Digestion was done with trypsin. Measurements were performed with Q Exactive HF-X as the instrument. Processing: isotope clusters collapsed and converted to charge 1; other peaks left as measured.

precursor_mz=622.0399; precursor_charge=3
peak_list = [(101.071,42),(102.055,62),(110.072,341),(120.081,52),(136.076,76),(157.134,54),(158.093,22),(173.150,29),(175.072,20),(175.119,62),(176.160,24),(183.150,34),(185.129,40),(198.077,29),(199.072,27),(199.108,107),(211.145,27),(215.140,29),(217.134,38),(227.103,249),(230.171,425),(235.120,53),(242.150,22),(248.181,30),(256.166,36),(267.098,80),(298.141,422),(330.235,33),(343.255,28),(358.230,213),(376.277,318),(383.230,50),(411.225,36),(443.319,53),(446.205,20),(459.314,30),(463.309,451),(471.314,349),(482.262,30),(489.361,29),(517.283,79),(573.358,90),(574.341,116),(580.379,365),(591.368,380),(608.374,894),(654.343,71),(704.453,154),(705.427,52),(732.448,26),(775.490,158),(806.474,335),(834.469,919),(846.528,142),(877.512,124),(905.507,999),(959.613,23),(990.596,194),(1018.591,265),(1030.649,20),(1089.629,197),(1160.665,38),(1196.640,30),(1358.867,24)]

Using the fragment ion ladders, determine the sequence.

The neutral mass of the precursor (m/z 622.0399, 3+) is 1863.098 Da.

y ions: C-terminus first, starting mass water plus a proton (19.018):
y1 376.277: +357.259 = K(+229.16)
y2 463.309: +87.032 = S
y3 591.368: +128.059 = Q
y4 704.453: +113.085 = L/I
y5 775.490: +71.037 = A
y6 846.528: +71.038 = A
y7 959.613: +113.085 = L/I
y8 1030.649: +71.036 = A
MH+ minus the last y ion: 833.46 = a stretch that the mass alone does not identify

b series read N-terminus first; origin at a proton (1.007):
b1 358.230: +357.223 = Q with the terminal +229.16
b2 471.314: +113.084 = L/I
b3 608.374: +137.060 = H
b4 705.427: +97.053 = P
b5 834.469: +129.042 = E
b6 905.507: +71.038 = A
b7 1018.591: +113.084 = L/I
b8 1089.629: +71.038 = A
b9 1160.665: +71.036 = A

(+229.16)-QLHPEAIAAIQSK(+229.16) matches; calculated mass 1863.098 Da. The masses do not tell L from I, so that choice is not read from the ladders.

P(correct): 99%
Annotated peaks:
* 101.07 = imm. Q
* 102.06 = imm. E
* 110.07 = imm. H
* 157.13 = internal AI-CO
* 185.13 = internal AI
* 199.11 = internal PE-CO
* 227.10 = internal PE
* 230.17 = tag ion
* 235.12 = internal HP
* 242.15 = internal IQ
* 256.17 = internal AIA
* 298.14 = internal PEA
* 330.24 = a1
* 358.23 = b1
* 376.28 = y1
* 411.23 = internal PEAI
* 443.32 = a2
* 463.31 = y2
* 471.31 = b2
* 482.26 = internal PEAIA
* 573.36 = y3-H2O
* 574.34 = y3-NH3
* 580.38 = a3
* 591.37 = y3
* 608.37 = b3
* 704.45 = y4
* 705.43 = b4
* 775.49 = y5
* 806.47 = a5
* 834.47 = b5
* 846.53 = y6
* 877.51 = a6
* 905.51 = b6
* 959.61 = y7
* 990.60 = a7
* 1018.59 = b7
* 1030.65 = y8
* 1089.63 = b8
* 1160.67 = b9